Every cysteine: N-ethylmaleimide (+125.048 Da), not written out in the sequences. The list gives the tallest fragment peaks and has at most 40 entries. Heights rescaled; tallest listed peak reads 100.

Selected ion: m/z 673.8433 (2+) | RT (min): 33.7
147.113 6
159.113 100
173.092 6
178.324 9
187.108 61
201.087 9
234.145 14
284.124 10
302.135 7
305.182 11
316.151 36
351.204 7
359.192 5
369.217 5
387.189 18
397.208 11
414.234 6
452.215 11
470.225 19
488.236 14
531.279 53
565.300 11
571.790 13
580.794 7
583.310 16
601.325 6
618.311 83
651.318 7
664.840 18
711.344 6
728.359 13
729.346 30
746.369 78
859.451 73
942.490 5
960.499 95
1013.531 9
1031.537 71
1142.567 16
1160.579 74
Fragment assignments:
ion	m/z
y1	147.113
y2	234.145
y3	305.182
y5	531.279
y6	618.311
y7	746.369
y8	859.451
y9	960.499
y10	1031.537
y11	1160.579
y11²⁺	580.794
b2	187.108
b3	316.151
b4	387.189
b5	488.236
b6	601.325
y7-H2O	728.359
y7-NH3	729.346
y9-H2O	942.490
y10-H2O	1013.531
y11-H2O	1142.567
y11-H2O²⁺	571.790
b5-H2O	470.225
b6-H2O	583.310
a2	159.113
a4	359.192
p-H2O²⁺	664.840
int. AT	173.092
int. EA	201.087
int. EAT-H2O	284.124
int. EAT	302.135
int. ATLQ	414.234
Proposed peptide: SVEATLQSPEASK [very strong, 99%]
Formula: C56H95N15O23 | Error: -0.4 ppm | Observed mass: 1345.672 Da | Peptide ends: one end was not made by the enzyme | Order not fixed by the main ion series: S1-V2, P9-E10

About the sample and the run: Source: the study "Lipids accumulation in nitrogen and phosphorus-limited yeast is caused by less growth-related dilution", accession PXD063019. The study covers Yarrowia lipolytica and Rhodotorula toruloides. Experimental condition: strain: IFO0880; material: cells; method: label-free data-dependent acquisition, Orbitrap Fusion Lumos. Digestion protease: trypsin. For these spectra the fragmentation method was HCD.